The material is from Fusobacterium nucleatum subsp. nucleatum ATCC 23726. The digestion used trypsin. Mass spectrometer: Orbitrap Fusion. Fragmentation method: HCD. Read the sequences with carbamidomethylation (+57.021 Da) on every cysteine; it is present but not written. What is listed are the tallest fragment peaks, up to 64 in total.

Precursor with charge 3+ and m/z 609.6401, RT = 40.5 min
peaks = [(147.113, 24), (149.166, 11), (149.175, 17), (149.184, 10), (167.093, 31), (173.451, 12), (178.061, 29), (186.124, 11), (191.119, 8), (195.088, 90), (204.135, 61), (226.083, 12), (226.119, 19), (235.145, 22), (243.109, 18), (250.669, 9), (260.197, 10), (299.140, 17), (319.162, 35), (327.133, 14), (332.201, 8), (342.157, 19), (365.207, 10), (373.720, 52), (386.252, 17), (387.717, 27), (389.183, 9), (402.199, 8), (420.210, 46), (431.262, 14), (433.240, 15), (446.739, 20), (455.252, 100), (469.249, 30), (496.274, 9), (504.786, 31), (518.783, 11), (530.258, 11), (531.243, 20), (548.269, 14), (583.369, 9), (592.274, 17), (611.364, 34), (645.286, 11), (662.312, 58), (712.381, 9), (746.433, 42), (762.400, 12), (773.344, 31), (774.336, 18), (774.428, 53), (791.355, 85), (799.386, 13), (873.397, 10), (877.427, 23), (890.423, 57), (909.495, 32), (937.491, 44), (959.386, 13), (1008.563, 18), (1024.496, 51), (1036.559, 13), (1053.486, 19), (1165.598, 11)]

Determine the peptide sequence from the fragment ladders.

For the precursor at m/z 609.6401 in charge state 3+, the neutral mass is 1825.898 Da.

y fragments, read from the C-terminus, starting with one water and one proton (19.018):
y1 147.113: +128.095 = K
y2 204.135: +57.022 = G
y3 319.162: +115.027 = D
y4 420.210: +101.048 = T
y5 548.269: +128.059 = Q
y6 662.312: +114.043 = N
y7 791.355: +129.043 = E
y8 890.423: +99.068 = V
y9 1053.486: +163.063 = Y
From the final y ion to the full peptide (MH+): 773.42 = a stretch of undetermined residues

b series, read from the N-terminus, beginning at a proton (1.007):
b ion 386.252: +385.245 = a stretch of undetermined residues
b ion 611.364: +225.112 = a gap, perhaps P + Q
b ion 774.428: +163.064 = Y
b ion 937.491: +163.063 = Y
b ion 1036.559: +99.068 = V
b ion 1165.598: +129.039 = E

These steps get as far as [385.245 Da][225.112 Da]YYVENQTDGK, leaving the gaps open.

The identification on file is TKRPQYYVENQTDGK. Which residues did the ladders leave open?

385.245: TKR, 385.244 by calculation
225.112: PQ, 225.111 by calculation
The peptide's calculated mass is 1825.896 Da.

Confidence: secure, 99%
Fragment annotation: 147.113 y1, 186.124 y2-H2O, 204.135 y2, 226.119 internal PQ, 243.109 internal NQ, 299.140 internal YY-CO, 319.162 y3, 327.133 internal YY, 386.252 b3, 387.717 b6(2+), 389.183 internal PQY, 402.199 y4-H2O, 420.210 y4, 469.249 b7(2+), 518.783 b8(2+), 530.258 y5-H2O, 531.243 y5-NH3, 548.269 y5, 583.369 a5, 611.364 b5, 645.286 y6-NH3, 662.312 y6, 746.433 a6, 773.344 y7-H2O, 774.336 y7-NH3, 774.428 b6, 791.355 y7, 799.386 y13(2+), 873.397 y8-NH3, 890.423 y8, 909.495 a7, 937.491 b7, 1008.563 a8, 1036.559 b8, 1053.486 y9, 1165.598 b9